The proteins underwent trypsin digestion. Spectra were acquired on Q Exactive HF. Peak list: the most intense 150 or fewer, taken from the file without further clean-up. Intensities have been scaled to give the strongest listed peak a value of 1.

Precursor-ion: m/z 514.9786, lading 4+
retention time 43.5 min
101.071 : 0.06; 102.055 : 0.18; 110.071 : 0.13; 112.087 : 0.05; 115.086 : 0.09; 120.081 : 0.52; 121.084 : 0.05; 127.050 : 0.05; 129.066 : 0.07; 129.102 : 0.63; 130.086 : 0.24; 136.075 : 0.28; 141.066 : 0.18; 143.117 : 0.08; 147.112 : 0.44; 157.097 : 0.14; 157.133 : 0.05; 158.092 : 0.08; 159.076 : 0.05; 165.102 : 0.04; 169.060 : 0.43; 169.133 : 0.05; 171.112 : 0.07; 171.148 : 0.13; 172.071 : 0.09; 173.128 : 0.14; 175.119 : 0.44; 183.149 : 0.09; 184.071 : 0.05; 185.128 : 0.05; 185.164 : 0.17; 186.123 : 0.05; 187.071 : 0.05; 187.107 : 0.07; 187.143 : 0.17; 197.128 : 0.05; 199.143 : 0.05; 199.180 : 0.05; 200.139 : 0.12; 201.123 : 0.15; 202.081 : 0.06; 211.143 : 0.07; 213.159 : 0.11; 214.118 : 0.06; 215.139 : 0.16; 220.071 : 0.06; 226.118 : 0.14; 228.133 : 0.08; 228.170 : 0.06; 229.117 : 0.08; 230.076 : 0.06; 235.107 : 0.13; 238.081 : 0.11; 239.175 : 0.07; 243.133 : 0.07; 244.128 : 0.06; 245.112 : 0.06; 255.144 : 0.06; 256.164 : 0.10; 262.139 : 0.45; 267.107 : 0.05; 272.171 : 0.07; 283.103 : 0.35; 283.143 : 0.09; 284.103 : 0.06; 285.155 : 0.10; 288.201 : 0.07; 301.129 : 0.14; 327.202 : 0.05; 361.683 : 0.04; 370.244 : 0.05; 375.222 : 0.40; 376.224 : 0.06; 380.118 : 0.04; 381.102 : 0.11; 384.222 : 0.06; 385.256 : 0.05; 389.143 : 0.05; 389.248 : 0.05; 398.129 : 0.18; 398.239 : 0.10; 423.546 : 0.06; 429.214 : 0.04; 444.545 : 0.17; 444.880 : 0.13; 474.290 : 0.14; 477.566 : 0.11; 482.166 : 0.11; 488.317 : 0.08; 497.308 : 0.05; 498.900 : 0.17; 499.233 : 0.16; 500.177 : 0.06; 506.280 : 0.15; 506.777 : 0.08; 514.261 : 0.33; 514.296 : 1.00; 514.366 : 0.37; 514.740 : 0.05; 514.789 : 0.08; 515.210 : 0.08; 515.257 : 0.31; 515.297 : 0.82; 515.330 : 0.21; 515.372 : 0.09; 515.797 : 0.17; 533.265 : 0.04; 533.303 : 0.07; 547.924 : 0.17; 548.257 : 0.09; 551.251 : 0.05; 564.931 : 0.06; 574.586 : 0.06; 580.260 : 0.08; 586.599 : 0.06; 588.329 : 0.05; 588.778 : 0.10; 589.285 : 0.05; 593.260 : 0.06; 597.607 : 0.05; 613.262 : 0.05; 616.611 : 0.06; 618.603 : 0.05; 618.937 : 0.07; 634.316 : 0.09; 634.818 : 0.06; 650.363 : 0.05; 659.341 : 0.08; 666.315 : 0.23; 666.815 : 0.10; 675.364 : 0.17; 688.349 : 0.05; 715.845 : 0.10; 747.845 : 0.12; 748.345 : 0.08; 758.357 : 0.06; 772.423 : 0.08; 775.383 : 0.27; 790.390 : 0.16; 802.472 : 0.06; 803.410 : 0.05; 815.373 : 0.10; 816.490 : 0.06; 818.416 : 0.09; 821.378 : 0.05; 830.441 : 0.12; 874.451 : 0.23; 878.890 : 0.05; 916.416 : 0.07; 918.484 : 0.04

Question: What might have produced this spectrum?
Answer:
  EGNDFYHEM[+15.9949]KDSNVLDK (almost certain)

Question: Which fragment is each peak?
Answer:
| m/z | ion |
|---|---|
| 147.112 | y1 |
| 262.139 | y2 |
| 375.222 | y3 |
| 474.290 | y4 |
| 588.329 | y5 |
| 675.364 | y6 |
| 790.390 | y7 |
| 918.484 | y8 |
| 533.265 | y9²⁺ |
| 666.315 | y11²⁺ |
| 444.545 | y11³⁺ |
| 747.845 | y12²⁺ |
| 498.900 | y12³⁺ |
| 821.378 | y13²⁺ |
| 547.924 | y13³⁺ |
| 878.890 | y14²⁺ |
| 187.071 | b2 |
| 129.102 | y1-H2O |
| 130.086 | y1-NH3 |
| 244.128 | y2-H2O |
| 245.112 | y2-NH3 |
| 588.778 | y10-H2O²⁺ |
| 634.316 | y11-CH4SO²⁺ |
| 715.845 | y12-CH4SO²⁺ |
| 169.060 | b2-H2O |
| 283.103 | b3-H2O |
| 398.129 | b4-H2O |
| 102.055 | a1 |
| 159.076 | a2 |
| 327.202 | int. NVL |
| 110.071 | imm(H) |
| 120.081 | imm(F) |
| 136.075 | imm(Y) |
| 121.084 | imm(F) 13C |
| 284.103 | b3-H2O 13C |
| 376.224 | y3 13C |
| 444.880 | y11³⁺ 13C |
| 499.233 | y12³⁺ 13C |
| 548.257 | y13³⁺ 13C |
| 589.285 | y10-H2O²⁺ 13C |
| 634.818 | y11-CH4SO²⁺ 13C |
| 666.815 | y11²⁺ 13C |
| 748.345 | y12²⁺ 13C |